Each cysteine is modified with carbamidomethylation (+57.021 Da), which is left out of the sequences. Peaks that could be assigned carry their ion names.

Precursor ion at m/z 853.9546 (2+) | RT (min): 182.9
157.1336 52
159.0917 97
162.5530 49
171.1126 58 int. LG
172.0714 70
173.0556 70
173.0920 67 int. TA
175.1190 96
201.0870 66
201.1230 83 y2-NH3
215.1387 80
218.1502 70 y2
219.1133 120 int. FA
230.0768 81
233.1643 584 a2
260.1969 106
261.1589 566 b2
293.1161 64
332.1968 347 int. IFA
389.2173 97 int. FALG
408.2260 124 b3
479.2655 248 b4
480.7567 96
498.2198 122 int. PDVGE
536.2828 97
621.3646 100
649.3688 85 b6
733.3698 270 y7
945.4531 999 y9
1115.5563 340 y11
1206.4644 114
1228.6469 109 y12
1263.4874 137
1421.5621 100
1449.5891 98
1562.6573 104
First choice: FIFALGIPDVGEETAK (almost certain)
Mods: none; Precursor error: +1.1 ppm; Intensity explained: 72%; Bond coverage: 8 of 15; Protein's organism: Pseudomonas aeruginosa; Observed mass: 1705.895 Da

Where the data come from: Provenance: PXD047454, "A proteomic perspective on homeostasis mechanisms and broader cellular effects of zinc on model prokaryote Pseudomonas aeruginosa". The sample under study is from Pseudomonas aeruginosa PAO1. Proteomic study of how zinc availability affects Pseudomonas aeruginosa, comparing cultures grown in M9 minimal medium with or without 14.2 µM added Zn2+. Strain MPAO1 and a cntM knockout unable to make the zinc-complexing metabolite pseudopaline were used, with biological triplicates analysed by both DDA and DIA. Recorded for this sample: material: cells; medium: M9 minimal medium; time: 16 h (mid-log phase). Protease for the digest: trypsin. Data were collected on Q Exactive.